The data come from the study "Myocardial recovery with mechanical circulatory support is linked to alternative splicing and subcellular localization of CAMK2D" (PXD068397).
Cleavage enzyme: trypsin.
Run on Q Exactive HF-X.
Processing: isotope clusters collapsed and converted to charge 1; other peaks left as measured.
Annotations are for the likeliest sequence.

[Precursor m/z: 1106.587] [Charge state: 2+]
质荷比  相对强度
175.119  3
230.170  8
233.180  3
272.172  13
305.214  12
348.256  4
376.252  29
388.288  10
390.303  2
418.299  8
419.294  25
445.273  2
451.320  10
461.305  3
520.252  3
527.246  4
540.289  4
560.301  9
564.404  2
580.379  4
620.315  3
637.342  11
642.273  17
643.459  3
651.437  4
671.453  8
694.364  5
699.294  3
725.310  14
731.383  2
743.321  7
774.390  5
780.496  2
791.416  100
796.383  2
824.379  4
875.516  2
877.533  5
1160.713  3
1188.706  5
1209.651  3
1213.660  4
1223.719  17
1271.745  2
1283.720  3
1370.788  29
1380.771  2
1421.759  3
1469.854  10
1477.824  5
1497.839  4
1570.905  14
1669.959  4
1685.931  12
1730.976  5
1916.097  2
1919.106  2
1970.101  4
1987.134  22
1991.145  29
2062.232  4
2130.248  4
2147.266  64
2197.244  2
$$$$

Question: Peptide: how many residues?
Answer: 15 residues long.

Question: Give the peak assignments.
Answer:
- y1, 175.119
- y2, 272.172
- y5, 540.289
- y6, 637.342
- y7, 694.364
- y8, 791.416
- y9, 1223.719
- y10, 1370.788
- y11, 1469.854
- y12, 1570.905
- y13, 1685.931
- b1, 376.252
- b2, 527.246
- b3, 642.273
- b4, 743.321
- b7, 1421.759
- y6-NH3, 620.315
- y8-NH3, 774.390
- b4-H2O, 725.310
- b5-H2O, 824.379
- a1, 348.256
- int PGPPGN, 520.252
- int FK(tmtpro), 580.379
- int TVFK(tmtpro), 780.496
- cleaved tag, 305.214

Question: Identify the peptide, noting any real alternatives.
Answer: (tmtpro)-AC(triox)DTVFK(tmtpro)PGPPGNPR (90%)

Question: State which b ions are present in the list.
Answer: b1, b2, b3, b4 and b7.